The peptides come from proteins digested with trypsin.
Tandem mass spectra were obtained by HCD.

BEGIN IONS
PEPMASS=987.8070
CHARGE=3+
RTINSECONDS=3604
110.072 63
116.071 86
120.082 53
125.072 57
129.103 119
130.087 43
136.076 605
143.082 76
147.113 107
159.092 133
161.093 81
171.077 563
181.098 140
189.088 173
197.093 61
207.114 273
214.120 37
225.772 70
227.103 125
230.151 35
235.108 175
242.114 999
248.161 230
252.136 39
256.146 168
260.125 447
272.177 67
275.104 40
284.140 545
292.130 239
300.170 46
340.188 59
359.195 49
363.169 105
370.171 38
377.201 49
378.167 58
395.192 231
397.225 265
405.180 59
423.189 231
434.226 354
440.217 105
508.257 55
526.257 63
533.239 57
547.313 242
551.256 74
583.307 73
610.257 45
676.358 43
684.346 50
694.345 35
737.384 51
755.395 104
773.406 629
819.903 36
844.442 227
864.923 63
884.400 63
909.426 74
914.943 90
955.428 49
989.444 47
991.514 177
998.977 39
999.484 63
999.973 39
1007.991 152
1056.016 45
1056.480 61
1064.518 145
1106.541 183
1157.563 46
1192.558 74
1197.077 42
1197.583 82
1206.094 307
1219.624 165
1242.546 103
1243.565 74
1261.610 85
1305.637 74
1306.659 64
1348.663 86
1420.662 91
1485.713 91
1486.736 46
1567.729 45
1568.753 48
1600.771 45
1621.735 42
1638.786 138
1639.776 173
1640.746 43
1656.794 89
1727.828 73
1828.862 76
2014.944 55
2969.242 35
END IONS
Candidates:
1. STAYQPWIWTAGNHEIDFAPEIGETK 50%
2. STAYQPWIWTAGNHELDFAPEIGETK 50%
The I/L forms fit the peaks equally well.
Observed mass: 2960.399 Da
Assigned peaks (first sequence): Imm-H (110.07), y2-17^2+ (116.07), Imm-F (120.08), y1-18 (129.10), y1-17 (130.09), Imm-Y (136.08), y1 (147.11), Imm-W (159.09), a2 (161.09), b2-18 (171.08), b2 (189.09), int(AY-28) (207.11), int(PE) (227.10), y2-18 (230.15), int(AY) (235.11), b3-18 (242.11), y2 (248.16), int(PW-28) (256.15), b3 (260.13), int(WI-28) (272.18), int(PW) (284.14), int(YQ) (292.13), int(WI) (300.17), int(PEI) (340.19), y3-18 (359.20), int(AYQ) (363.17), y3 (377.20), a4 (395.19), int(PWI) (397.23), b4-18 (405.18), b4 (423.19), y4 (434.23), int(PEIGE) (526.26), b5-18 (533.24), y5 (547.31), int(PWIW) (583.31), y6 (676.36), y7-18 (755.40), y7 (773.41), y15-18^2+ (819.90), y8 (844.44), y17^2+ (914.94), y9 (991.51), y18-18^2+ (998.98), y18-18^2+ 13C (999.48), y18^2+ (1007.99), y19-17^2+ (1056.02), y19^2+ (1064.52), y10 (1106.54), y20^2+ (1157.56), y21-18^2+ (1197.08), y21-17^2+ (1197.58), y21^2+ (1206.09), y11 (1219.62), y22-17^2+ (1261.61), b11 (1305.64), y12 (1348.66), y13 (1485.71), y15-18 (1638.79), y15-17 (1639.78), y15 (1656.79), y16 (1727.83), y17 (1828.86), y18 (2014.94)